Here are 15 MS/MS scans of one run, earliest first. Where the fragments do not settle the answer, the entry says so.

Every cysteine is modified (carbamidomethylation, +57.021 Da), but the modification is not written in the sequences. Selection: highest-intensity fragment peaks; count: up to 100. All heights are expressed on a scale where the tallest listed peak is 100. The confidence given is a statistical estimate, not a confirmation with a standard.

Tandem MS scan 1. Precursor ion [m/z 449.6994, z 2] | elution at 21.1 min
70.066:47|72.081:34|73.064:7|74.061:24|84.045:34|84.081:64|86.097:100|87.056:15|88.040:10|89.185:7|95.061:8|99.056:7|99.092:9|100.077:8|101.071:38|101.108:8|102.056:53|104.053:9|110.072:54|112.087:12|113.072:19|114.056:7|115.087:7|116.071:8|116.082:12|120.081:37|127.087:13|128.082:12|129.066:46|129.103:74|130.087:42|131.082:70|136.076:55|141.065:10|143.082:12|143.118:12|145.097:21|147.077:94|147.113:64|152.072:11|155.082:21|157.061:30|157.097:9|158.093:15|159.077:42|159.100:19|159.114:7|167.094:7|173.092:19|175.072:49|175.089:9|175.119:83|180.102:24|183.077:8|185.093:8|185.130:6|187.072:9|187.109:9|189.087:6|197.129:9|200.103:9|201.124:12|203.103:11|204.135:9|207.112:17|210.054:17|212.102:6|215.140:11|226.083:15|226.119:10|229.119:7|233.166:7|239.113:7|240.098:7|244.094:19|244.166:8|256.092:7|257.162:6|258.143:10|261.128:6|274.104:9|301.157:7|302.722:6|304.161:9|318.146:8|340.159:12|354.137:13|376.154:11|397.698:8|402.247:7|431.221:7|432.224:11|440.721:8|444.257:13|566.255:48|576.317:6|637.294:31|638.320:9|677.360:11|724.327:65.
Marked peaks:
immonium E-H2O: 84.045
immonium D: 88.040
immonium E: 102.056
immonium R-NH3: 112.087
immonium F: 120.081
a2: 147.077
b2-H2O: 157.061
y1-NH3: 158.093
b2: 175.072
y1: 175.119
b3-H2O: 244.094
int. SAD-H2O: 256.092
int. SAD: 274.104
y2: 304.161
y4: 566.255
y5: 637.294
y6: 724.327
Likeliest peptide: SSSADFER
Est. probability: 85%
Competing matches: none close
Intensity explained: 29%; Protein: Very long-chain specific acyl-CoA dehydrogenase, mitochondrial (acdh-12, Q19057); Location: 551-558; Neutral mass: 897.384 Da

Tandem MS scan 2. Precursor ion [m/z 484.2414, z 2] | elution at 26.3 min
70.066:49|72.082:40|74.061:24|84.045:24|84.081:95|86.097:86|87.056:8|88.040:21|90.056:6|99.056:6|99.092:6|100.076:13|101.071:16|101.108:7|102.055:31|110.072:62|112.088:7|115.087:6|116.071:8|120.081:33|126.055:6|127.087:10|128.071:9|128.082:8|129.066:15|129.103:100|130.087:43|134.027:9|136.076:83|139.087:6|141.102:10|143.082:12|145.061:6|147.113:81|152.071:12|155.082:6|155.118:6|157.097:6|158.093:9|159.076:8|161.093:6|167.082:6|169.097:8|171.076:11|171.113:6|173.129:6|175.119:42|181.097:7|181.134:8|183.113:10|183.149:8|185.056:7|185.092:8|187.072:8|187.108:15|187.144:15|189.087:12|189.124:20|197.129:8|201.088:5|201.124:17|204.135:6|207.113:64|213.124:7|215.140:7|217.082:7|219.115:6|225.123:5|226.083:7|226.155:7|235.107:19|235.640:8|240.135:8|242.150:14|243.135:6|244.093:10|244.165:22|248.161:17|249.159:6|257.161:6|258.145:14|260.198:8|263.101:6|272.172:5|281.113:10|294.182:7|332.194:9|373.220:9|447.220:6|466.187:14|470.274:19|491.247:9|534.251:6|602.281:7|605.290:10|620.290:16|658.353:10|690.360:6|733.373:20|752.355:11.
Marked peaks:
immonium T: 74.061
immonium E-H2O: 84.045
immonium K-NH3: 84.081
immonium L/I: 86.097
immonium N: 87.056
immonium K: 101.108
immonium E: 102.055
y1-H2O: 129.103
y1-NH3: 130.087
immonium Y: 136.076
y1: 147.113
a2: 207.113
b2: 235.107
y2: 248.161
y4: 491.247
y5-H2O: 602.281
y5: 620.290
y6: 733.373
Likeliest peptide: AYIENETK
Est. probability: 80%
Competing matches: none close
Neutral mass: 966.468 Da

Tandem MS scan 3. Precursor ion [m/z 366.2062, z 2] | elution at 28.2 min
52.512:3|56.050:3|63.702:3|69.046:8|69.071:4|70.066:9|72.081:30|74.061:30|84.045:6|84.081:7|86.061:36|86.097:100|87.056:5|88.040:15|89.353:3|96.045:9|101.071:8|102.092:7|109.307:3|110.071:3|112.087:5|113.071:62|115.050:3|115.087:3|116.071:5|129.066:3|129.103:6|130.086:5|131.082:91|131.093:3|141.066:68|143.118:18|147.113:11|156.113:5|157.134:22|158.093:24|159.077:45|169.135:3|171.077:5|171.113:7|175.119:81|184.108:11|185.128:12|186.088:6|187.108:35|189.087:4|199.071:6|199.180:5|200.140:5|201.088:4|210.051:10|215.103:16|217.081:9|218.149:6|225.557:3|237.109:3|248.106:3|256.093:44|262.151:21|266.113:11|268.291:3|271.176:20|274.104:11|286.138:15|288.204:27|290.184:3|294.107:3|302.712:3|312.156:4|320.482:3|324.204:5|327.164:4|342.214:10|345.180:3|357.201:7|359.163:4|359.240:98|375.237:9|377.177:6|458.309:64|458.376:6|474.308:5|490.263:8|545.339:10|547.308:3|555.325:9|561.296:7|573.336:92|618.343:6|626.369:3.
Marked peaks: -
Likeliest peptide: unknown
Neutral mass: 730.398 Da

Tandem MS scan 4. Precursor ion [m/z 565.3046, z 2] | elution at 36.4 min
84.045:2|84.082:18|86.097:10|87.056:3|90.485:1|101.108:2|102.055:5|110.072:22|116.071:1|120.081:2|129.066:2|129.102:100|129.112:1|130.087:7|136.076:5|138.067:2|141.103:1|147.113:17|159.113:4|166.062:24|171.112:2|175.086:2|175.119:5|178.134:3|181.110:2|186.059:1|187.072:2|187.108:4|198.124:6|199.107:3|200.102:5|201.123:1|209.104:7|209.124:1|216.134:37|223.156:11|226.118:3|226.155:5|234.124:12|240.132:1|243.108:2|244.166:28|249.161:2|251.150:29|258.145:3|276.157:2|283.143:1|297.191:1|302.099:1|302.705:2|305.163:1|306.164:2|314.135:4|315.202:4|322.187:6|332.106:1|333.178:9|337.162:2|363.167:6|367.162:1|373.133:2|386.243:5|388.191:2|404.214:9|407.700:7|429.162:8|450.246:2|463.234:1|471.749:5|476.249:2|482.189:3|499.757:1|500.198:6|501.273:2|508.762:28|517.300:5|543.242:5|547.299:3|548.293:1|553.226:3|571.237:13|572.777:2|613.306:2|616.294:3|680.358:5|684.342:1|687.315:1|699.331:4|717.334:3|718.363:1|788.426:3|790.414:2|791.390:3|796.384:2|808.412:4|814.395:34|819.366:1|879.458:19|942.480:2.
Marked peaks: -
Likeliest peptide: unidentified
Neutral mass: 1128.595 Da

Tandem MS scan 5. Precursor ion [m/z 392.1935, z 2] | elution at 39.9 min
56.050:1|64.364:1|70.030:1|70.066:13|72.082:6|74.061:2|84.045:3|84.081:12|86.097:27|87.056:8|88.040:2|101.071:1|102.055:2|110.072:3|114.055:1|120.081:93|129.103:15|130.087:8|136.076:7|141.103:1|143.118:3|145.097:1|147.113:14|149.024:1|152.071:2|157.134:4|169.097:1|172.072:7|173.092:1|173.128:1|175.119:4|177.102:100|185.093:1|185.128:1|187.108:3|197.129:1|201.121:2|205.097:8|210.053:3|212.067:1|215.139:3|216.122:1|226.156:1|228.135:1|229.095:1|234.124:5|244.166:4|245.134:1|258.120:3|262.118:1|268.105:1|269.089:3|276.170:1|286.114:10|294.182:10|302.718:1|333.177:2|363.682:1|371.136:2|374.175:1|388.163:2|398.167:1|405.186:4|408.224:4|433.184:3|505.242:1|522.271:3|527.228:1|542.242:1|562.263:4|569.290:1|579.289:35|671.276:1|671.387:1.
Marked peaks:
immonium K-NH3: 84.081
immonium N: 87.056
immonium F: 120.081
y1-H2O: 129.103
y1-NH3: 130.087
y1: 147.113
int. GN: 172.072
a2: 177.102
b2: 205.097
int. NN: 229.095
a3: 234.124
b3: 262.118
y2-H2O: 276.170
int. GNN: 286.114
y2: 294.182
y6(2+): 363.682
y3: 408.224
int. FGNN: 433.184
y4-NH3: 505.242
y4: 522.271
y5-NH3: 562.263
y5: 579.289
Likeliest peptide: GFGNNFK
Est. probability: 95%
Competing matches: none close
Intensity explained: 71%; Neutral mass: 782.372 Da

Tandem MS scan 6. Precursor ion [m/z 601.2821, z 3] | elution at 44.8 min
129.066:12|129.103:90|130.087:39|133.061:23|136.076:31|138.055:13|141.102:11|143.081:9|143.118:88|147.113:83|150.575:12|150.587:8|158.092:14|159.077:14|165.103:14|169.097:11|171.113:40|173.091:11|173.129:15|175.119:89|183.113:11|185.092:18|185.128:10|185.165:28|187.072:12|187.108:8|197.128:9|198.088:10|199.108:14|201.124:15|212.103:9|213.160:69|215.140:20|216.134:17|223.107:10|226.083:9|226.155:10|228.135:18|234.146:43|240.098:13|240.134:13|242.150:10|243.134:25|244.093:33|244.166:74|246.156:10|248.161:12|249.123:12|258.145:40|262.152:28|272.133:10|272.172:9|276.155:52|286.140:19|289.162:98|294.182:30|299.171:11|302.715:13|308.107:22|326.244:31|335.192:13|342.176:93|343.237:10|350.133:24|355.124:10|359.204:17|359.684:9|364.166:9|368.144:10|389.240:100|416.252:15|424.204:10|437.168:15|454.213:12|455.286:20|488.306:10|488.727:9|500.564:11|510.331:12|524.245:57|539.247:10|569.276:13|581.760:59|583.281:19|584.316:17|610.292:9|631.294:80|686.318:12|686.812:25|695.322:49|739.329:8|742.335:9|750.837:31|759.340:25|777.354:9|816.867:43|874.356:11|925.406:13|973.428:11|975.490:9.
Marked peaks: -
Likeliest peptide: unidentified
Neutral mass: 1800.824 Da

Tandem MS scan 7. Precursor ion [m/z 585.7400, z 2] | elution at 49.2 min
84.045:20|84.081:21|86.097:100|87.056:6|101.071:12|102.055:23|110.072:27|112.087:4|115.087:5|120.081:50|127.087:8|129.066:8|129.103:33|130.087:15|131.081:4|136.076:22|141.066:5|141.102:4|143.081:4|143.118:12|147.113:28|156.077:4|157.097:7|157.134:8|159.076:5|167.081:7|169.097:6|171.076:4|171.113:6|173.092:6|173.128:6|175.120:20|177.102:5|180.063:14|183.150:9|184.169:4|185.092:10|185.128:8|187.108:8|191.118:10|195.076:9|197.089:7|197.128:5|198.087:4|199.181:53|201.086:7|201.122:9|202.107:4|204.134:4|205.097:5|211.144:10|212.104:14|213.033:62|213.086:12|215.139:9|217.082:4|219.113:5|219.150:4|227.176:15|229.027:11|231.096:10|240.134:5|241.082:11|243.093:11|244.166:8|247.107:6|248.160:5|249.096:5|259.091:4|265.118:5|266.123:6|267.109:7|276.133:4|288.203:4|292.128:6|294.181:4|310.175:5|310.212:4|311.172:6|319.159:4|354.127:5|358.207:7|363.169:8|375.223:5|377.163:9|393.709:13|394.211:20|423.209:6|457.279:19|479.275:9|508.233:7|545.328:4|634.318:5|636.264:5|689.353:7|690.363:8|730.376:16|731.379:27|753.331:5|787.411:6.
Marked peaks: -
Likeliest peptide: not identified
Neutral mass: 1169.465 Da

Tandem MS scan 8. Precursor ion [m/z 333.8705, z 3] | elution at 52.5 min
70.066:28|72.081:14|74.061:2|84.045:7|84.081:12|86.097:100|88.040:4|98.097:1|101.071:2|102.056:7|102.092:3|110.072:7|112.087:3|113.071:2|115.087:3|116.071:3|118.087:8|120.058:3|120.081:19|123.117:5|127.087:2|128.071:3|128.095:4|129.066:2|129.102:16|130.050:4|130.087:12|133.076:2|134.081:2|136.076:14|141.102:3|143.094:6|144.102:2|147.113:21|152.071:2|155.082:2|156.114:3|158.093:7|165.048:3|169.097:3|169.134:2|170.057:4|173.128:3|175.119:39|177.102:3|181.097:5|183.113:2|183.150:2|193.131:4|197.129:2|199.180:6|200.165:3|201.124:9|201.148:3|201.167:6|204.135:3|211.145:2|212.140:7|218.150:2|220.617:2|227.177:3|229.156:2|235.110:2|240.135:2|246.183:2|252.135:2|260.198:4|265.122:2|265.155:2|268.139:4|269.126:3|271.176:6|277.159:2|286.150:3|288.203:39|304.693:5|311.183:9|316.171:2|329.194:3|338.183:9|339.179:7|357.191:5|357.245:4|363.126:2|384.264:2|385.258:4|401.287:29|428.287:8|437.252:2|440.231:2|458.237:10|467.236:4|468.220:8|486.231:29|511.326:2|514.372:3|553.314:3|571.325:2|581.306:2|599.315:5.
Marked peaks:
immonium E-H2O: 84.045
immonium L/I: 86.097
a1: 102.056
immonium R-NH3: 112.087
y1-NH3: 158.093
y1: 175.119
int. IL-CO: 199.180
y3(2+): 201.148
int. IL: 227.177
b2-H2O: 268.139
b2-NH3: 269.126
y2-NH3: 271.176
b2: 286.150
y2: 288.203
a3: 329.194
b3-H2O: 339.179
b3: 357.191
y3-NH3: 384.264
y3: 401.287
a4: 458.237
b4-H2O: 468.220
b4: 486.231
y4: 514.372
a5: 571.325
b5-H2O: 581.306
b5: 599.315
Likeliest peptide: ERAEILLR
Est. probability: 90%
Competing matches: none close
Intensity explained: 48%; Protein: Multifunctional fusion protein (alh-6, G5EC31); Location: 123-130; Neutral mass: 998.590 Da

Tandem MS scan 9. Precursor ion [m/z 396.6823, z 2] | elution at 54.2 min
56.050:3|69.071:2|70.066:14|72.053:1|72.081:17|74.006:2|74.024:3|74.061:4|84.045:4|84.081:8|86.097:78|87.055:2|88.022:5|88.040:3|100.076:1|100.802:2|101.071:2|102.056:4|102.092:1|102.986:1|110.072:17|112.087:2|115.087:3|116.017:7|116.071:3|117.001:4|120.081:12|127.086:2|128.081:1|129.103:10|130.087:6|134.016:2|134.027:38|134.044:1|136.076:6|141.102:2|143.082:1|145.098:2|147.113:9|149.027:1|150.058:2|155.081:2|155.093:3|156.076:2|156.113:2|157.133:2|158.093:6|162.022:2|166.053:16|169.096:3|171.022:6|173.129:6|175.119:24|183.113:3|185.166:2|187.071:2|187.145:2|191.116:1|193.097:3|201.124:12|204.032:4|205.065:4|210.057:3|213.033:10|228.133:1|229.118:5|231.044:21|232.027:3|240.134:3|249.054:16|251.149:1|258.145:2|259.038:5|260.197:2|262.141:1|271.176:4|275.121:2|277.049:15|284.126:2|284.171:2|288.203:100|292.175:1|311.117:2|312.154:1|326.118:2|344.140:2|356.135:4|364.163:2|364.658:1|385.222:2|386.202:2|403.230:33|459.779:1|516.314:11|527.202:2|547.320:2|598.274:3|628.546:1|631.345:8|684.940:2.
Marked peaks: -
Likeliest peptide: unknown
Neutral mass: 791.350 Da

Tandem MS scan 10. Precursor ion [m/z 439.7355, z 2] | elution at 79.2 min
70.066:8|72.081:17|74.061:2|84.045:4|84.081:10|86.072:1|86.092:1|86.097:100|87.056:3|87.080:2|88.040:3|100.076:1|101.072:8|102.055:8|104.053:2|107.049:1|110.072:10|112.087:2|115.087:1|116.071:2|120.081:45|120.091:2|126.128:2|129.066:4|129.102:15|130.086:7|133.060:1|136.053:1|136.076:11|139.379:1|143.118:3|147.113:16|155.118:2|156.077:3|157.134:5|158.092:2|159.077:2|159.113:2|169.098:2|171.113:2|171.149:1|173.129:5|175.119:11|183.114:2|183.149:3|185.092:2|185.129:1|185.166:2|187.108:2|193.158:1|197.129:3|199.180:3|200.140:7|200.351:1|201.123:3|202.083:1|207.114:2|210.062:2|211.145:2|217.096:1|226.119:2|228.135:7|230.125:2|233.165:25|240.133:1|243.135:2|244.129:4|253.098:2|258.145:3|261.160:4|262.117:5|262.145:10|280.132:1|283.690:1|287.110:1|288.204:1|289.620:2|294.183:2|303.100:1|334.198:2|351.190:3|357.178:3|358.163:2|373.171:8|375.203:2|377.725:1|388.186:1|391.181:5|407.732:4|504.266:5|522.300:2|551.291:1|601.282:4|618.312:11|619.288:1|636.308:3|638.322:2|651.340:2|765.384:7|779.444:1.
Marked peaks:
immonium E-H2O: 84.045
immonium K-NH3: 84.081
immonium L/I: 86.097
immonium N: 87.056
immonium D: 88.040
immonium E: 102.055
immonium F: 120.081
y1-H2O: 129.102
y1-NH3: 130.086
y1: 147.113
int. NL-CO: 200.140
int. NL: 228.135
a2: 233.165
int. LE: 243.135
y2-H2O: 244.129
b2: 261.160
int. FN: 262.117
y2: 262.145
int. NLE: 357.178
int. LED: 358.163
y3-H2O: 373.171
b3: 375.203
y3: 391.181
y4: 504.266
y5-NH3: 601.282
y5: 618.312
y6: 765.384
Likeliest peptide: LFNLEDK
Est. probability: 90%
Competing matches: none close
Intensity explained: 62%; Protein: THO complex subunit 5 (thoc-5, C2BR94); Location: 44-50; Neutral mass: 877.456 Da

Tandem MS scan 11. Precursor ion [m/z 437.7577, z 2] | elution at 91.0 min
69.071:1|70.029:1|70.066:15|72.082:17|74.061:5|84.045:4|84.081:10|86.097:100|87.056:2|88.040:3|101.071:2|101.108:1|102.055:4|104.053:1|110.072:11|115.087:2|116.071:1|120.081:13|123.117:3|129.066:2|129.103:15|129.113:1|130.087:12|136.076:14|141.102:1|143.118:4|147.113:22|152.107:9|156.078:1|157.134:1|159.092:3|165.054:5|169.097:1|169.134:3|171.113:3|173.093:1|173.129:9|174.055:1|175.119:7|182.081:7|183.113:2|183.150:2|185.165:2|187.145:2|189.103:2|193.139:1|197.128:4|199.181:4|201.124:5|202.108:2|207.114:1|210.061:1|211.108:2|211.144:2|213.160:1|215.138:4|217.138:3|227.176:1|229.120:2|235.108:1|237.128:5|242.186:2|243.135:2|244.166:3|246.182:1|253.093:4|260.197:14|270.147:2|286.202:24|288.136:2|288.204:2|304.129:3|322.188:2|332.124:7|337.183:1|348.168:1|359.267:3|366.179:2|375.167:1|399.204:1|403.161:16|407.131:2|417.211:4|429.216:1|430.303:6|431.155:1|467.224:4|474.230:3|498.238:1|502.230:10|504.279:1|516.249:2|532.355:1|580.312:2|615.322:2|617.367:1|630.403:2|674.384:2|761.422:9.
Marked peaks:
immonium K-NH3: 84.081
immonium L/I: 86.097
immonium D: 88.040
immonium K: 101.108
y1-H2O: 129.103
y1-NH3: 130.087
y1: 147.113
immonium W: 159.092
a2: 173.129
b2-H2O: 183.113
b2: 201.124
y2-H2O: 242.186
y2: 260.197
b4: 502.230
y5: 674.384
Likeliest peptide: SLDWIIK
Est. probability: 30%
Competing matches: VTWDLIK (confidence 20%)
Neutral mass: 873.501 Da

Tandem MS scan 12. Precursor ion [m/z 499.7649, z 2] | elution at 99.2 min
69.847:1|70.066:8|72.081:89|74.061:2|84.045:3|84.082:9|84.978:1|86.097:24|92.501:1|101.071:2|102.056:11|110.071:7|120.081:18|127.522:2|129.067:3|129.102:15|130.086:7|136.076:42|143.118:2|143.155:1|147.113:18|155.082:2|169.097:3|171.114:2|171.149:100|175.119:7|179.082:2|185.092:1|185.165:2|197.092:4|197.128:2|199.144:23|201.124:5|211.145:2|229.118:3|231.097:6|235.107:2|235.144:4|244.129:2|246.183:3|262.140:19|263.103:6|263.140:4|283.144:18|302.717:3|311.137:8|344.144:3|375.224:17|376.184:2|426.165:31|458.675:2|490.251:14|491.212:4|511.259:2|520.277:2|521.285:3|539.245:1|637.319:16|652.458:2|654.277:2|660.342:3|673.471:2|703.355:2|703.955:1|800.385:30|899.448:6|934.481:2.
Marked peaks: -
Likeliest peptide: unidentified
Neutral mass: 997.515 Da

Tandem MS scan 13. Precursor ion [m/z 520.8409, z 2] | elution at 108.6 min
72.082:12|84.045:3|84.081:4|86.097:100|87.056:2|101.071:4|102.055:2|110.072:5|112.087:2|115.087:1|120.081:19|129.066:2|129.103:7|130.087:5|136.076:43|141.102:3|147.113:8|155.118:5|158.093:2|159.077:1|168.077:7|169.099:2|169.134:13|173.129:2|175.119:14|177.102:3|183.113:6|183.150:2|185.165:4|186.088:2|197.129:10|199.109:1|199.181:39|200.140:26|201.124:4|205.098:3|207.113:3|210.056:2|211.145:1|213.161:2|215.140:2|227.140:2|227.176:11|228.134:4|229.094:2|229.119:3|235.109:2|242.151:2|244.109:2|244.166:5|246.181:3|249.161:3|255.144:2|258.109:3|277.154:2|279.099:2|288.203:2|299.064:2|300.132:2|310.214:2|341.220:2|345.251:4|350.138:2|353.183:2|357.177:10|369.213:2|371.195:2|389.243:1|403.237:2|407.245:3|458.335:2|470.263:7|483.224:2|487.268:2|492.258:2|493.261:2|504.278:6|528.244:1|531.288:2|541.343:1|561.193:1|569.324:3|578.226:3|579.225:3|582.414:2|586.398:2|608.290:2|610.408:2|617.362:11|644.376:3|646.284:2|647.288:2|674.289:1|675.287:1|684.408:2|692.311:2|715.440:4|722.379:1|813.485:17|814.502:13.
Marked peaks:
immonium V: 72.082
immonium E-H2O: 84.045
immonium K-NH3: 84.081
immonium L/I: 86.097
immonium Q: 101.071
immonium E: 102.055
y1-H2O: 129.103
y1-NH3: 130.087
y1: 147.113
a2: 199.181
b2: 227.176
y2: 246.181
int. QIV: 341.220
y3: 345.251
int. EQI-H2O: 353.183
int. VEQ: 357.177
int. EQI: 371.195
y4: 458.335
int. IVEQ: 470.263
y5: 586.398
y6: 715.440
y7: 814.502
Likeliest peptide: LIVEQIVVK
Est. probability: 95%
Competing matches: none close
Intensity explained: 43%; Protein: Vitelline membrane outer layer protein 1 (CELE_Y57G11A.2, G5EBG1); Location: 616-624; Neutral mass: 1039.667 Da

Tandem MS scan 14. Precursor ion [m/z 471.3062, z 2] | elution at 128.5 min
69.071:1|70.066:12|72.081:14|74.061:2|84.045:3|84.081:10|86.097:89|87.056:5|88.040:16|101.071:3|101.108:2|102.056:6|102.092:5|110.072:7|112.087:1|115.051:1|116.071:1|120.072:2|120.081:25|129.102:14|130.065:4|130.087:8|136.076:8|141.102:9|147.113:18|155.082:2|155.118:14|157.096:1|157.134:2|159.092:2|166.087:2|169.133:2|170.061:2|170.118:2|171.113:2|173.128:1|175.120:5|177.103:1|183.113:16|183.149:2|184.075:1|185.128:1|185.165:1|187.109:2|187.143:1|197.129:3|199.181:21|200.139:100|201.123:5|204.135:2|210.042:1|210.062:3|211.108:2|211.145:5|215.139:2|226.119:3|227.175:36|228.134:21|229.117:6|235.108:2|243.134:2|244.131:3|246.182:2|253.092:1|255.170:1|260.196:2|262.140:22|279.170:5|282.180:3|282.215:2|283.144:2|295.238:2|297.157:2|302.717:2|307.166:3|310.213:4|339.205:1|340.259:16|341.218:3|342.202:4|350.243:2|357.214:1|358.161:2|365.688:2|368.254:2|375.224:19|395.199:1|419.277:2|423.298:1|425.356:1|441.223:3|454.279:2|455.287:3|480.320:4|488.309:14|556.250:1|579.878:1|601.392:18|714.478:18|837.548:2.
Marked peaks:
immonium K-NH3: 84.081
immonium L/I: 86.097
a1: 87.056
immonium D: 88.040
immonium K: 101.108
y1-H2O: 129.102
y1-NH3: 130.087
y1: 147.113
int. II-CO: 199.181
a2: 200.139
int. LD-CO: 201.123
b2-NH3: 211.108
int. II: 227.175
b2: 228.134
int. LD: 229.117
y2-H2O: 244.131
y2: 262.140
int. IIL: 340.259
b3: 341.218
int. LLD: 342.202
y3-H2O: 357.214
y3: 375.224
int. LLLD: 455.287
y4: 488.309
y5: 601.392
y6: 714.478
Likeliest peptide: NIILLLDK
Est. probability: 90%
Competing matches: none close
Intensity explained: 66%; Protein: Ribosomal RNA-processing protein 12-like conserved domain-containing protein (CELE_Y46E12BL.2, Q965N8); Location: 858-865; Neutral mass: 940.598 Da

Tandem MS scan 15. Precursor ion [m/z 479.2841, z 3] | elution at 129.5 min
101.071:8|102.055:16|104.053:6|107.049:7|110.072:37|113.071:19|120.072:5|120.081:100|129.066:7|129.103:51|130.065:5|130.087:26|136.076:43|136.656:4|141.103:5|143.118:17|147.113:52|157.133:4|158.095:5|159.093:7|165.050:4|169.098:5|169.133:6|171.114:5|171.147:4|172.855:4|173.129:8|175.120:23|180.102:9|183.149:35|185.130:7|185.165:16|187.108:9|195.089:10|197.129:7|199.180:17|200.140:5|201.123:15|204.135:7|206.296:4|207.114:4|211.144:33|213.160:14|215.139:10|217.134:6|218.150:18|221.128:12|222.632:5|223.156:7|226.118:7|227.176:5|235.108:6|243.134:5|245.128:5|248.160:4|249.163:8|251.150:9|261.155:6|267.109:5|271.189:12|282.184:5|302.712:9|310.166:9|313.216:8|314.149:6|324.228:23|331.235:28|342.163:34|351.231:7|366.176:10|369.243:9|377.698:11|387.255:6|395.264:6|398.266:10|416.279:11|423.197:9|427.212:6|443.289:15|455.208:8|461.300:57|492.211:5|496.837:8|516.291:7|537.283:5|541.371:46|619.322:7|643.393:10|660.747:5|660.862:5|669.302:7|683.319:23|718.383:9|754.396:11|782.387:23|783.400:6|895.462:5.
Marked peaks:
immonium M: 104.053
immonium H: 110.072
y1-H2O: 129.103
y1-NH3: 130.087
y1: 147.113
b2-CH4SO: 197.129
y2-H2O: 200.140
y2-NH3: 201.123
y2: 218.150
y5(2+): 271.189
int. IPI: 324.228
y3: 331.235
b6(2+): 342.163
int. HLD: 366.176
int. PILA: 395.264
int. GHLD: 423.197
a4: 427.212
b4: 455.208
y5: 541.371
b6-CH4SO: 619.322
b6: 683.319
a7: 754.396
b7: 782.387
Likeliest peptide: LM(+15.99)GHLDVIPILAK
Est. probability: 95%
Competing matches: none close
Intensity explained: 36%; Protein: G-protein coupled receptor-associated protein LMBRD2 (C47G2.4, Q18695); Location: 497-509; Neutral mass: 1434.830 Da

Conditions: Species in the dataset: Caenorhabditis elegans and Homo sapiens. Enzyme: trypsin. These are HCD spectra acquired on Q Exactive HF.